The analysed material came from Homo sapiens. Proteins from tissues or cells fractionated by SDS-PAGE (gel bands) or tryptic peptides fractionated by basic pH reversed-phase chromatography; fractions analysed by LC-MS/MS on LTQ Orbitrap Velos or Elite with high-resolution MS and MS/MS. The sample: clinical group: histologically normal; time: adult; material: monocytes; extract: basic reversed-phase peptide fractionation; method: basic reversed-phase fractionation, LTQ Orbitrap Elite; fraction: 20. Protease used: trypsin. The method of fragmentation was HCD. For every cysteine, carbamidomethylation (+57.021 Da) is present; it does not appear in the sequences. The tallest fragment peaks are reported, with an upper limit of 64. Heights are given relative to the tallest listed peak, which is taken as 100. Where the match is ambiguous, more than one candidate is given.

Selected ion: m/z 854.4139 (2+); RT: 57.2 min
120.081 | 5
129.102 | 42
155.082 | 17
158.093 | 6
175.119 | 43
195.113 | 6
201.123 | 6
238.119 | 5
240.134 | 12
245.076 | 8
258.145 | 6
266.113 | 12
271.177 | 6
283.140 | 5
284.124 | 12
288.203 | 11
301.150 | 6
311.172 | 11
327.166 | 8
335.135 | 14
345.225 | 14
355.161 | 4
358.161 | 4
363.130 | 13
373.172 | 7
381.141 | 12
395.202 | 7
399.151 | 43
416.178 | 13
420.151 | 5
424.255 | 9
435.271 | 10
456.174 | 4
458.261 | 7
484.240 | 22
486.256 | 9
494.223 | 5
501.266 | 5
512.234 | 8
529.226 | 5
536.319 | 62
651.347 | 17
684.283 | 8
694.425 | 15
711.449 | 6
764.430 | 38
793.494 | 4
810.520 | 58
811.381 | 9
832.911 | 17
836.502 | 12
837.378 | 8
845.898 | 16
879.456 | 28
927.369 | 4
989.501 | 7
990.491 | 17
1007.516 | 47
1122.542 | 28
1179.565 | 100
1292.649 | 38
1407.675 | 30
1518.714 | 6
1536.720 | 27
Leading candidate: [+43.0058]-KEDLGDQDLDTFLR [0.99]
PTMs: carbamylation on the N-terminus
Elemental formula: C72H114N20O28
Theoretical neutral mass: 1706.8111 Da
Precursor mass error: +1.2 ppm
Share of listed intensity explained: 62%
Protein's organism: Homo sapiens
Order not fixed by the main ion series: none
Annotation: {"1179.565": "y10", "536.319": "y4", "1007.516": "y8", "399.151": "b3-NH3", "175.119": "y1", "764.430": "y6", "1292.649": "y11", "1407.675": "y12", "879.456": "y7", "1122.542": "y9", "1536.720": "y13", "990.491": "y8-NH3", "651.347": "y5", "845.898": "p-NH3^2", "416.178": "b3", "284.124": "b2-NH3", "288.203": "y2", "435.271": "y3", "684.283": "b6-NH3", "512.234": "b4-NH3", "245.076": "int ED", "989.501": "y8-H2O", "271.177": "y2-NH3", "1518.714": "y13-H2O", "301.150": "b2", "158.093": "y1-NH3", "283.140": "b2-H2O", "120.081": "Imm-F", "927.369": "b8-NH3", "358.161": "int EDL"}